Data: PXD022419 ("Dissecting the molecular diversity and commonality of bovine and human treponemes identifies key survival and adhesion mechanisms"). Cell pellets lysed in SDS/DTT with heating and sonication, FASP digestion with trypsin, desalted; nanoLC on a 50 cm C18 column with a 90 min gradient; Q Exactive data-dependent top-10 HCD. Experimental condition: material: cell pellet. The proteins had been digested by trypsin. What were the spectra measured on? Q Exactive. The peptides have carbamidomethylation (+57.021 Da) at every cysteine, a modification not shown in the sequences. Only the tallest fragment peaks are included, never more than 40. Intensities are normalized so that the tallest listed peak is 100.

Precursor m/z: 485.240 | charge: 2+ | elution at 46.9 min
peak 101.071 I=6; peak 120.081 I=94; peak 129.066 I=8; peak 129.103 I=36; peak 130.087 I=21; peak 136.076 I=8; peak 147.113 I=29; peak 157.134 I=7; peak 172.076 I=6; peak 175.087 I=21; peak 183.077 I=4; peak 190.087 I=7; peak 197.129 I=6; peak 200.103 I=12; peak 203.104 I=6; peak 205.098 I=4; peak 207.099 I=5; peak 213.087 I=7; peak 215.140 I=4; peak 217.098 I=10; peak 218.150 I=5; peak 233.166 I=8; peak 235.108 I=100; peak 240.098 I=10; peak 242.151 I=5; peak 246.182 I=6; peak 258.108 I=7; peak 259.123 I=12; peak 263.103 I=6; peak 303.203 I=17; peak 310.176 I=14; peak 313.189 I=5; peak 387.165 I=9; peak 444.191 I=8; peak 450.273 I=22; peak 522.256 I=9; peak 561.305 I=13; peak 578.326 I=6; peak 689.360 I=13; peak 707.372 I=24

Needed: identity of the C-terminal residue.
Lysine, i.e. K.

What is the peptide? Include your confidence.
DFEQFGVK - 0.99

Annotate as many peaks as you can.
147.113 y1 +K | 246.182 y2 +V | 303.203 y3 +G | 450.273 y4 +F | 578.326 y5 +Q | 707.372 y6 +E | 263.103 b2 +DF | 129.103 y1-H2O | 130.087 y1-NH3 | 561.305 y5-NH3 | 689.360 y6-H2O | 235.108 a2 | 205.098 internal FG | 240.098 internal EQ-H2O | 258.108 internal EQ | 101.071 immonium Q | 120.081 immonium F

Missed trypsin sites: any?
No missed cleavages.

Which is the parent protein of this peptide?
PrrA (A0A191VM84, Treponema phagedenis), residues 195 to 202; the same sequence is also encoded elsewhere (other genes: 7).

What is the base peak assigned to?
The ion observed at m/z 235.108 is a2. It represents the first 2 residues (DF), charge 1+, minus CO.

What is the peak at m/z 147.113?
m/z 147.113 corresponds to y1, i.e. the last residue (K), charge 1+.